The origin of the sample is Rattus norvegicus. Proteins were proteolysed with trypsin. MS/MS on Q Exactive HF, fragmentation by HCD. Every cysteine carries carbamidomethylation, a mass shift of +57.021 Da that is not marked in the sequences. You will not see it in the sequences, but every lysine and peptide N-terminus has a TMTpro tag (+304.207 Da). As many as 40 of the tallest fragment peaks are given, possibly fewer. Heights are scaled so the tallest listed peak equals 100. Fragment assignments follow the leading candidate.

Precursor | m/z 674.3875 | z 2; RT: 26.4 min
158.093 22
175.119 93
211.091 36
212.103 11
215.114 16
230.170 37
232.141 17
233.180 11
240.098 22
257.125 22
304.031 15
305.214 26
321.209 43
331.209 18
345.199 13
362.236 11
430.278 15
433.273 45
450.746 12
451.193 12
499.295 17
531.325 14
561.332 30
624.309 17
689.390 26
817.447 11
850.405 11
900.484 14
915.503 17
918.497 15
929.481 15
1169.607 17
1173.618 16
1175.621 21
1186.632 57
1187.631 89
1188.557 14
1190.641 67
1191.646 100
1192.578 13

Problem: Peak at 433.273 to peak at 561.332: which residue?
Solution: Delta = 128.059; match: glutamine (Q) (residue mass 128.059).

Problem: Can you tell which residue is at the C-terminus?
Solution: Arginine (R).

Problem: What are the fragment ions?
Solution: y1 175.12 | b1 433.27 | b2 561.33 | b3 689.39 | whole tag 305.21 | y1-NH3 158.09 | y3 331.21 | y8 915.50 | y2 232.14 | y2-NH3 215.11 | y4 430.28 | b5 918.50 | y5 531.33 | b5-H2O 900.48 | b4 817.45

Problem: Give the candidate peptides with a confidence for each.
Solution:
* QQQQTVVGR, probability 99%

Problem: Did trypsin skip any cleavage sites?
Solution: None present.

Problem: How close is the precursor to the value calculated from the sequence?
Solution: From the calculated m/z, 674.3868, an error of +1.0 ppm follows.

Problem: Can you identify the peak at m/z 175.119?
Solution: The ion at m/z 175.119 is y1, corresponding to the last residue (R), charge 1+.